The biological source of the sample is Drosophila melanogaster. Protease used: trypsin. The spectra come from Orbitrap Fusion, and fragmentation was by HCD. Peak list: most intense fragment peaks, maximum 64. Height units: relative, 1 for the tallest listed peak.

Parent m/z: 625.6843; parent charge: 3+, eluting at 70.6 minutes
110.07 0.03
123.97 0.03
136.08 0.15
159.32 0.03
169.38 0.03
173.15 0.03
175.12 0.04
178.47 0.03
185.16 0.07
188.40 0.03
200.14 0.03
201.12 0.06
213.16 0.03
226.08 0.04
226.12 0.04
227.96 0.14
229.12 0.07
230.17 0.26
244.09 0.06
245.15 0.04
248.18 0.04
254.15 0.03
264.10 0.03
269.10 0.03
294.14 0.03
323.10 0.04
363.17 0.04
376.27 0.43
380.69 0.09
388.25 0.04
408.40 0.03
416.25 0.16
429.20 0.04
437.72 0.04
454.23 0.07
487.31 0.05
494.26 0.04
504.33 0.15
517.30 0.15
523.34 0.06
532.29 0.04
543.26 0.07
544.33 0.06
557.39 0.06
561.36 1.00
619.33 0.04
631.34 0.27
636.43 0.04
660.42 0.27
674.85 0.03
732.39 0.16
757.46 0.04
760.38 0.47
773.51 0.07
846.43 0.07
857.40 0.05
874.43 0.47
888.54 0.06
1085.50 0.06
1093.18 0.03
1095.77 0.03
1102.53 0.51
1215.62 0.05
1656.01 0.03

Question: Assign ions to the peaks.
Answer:
376.27 → y1
504.33 → y2
561.36 → y3
660.42 → y4
773.51 → y5
888.54 → y6
416.25 → b1
517.30 → b2
631.34 → b3
760.38 → b4
874.43 → b5
1102.53 → b7
1215.62 → b8
487.31 → y2-NH3
544.33 → y3-NH3
857.40 → b5-NH3
1085.50 → b7-NH3
388.25 → a1
732.39 → a4
846.43 → a5
185.16 → int(LV-CO)
201.12 → int(ID-CO)
213.16 → int(LV)
226.08 → int(NE-H2O)
229.12 → int(ID)
244.09 → int(NE)
230.17 → cleaved tag

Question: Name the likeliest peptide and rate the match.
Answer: (+229.16)-WTNENIDLVGQK(+229.16) [near certain]

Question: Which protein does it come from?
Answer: Dynein heavy chain, cytoplasmic (Dhc64C, P37276), residues 2830 to 2841.

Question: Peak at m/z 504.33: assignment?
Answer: The peak at m/z 504.33 is the ion y2, which here means the last 2 residues (QK), charge 1+.

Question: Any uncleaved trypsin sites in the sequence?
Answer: No, none.

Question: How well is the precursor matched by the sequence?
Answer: The m/z calculates to 625.6841, so the error is +0.4 ppm.